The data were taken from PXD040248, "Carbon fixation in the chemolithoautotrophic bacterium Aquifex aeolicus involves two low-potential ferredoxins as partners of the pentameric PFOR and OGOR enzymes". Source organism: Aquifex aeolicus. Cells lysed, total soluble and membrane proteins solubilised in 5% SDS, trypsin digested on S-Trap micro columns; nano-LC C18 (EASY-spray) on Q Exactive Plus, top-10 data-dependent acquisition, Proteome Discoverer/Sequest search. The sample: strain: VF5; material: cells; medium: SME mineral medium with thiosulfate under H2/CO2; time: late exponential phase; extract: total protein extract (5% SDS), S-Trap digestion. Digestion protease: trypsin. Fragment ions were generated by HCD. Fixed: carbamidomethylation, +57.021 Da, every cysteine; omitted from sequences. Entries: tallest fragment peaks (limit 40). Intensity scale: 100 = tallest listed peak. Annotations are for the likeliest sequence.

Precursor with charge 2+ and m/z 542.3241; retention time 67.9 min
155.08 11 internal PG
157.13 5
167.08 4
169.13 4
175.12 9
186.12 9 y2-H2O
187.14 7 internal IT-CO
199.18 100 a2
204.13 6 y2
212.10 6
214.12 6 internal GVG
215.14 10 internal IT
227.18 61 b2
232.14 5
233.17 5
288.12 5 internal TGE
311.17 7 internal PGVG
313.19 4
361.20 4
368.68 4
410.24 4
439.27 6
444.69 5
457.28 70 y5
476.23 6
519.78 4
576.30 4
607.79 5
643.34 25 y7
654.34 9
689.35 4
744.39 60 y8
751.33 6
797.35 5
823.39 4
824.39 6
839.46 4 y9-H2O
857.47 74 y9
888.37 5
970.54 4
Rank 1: IIITGEPGVGK (confident)
Chemical formula: C49H86N12O15
Calculated monoisotopic mass: 1082.6336 Da
Precursor error: +0.1 ppm
Bond coverage: 5 of 10
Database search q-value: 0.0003
Protein: Nucleoside-triphosphatase THEP1 (aq_1292, O67322)
Location: 3-13
Organism: Aquifex aeolicus
Neutral mass: 1082.634 Da
Order not shown by the fragments: G5-E6, P7-V9, G10-K11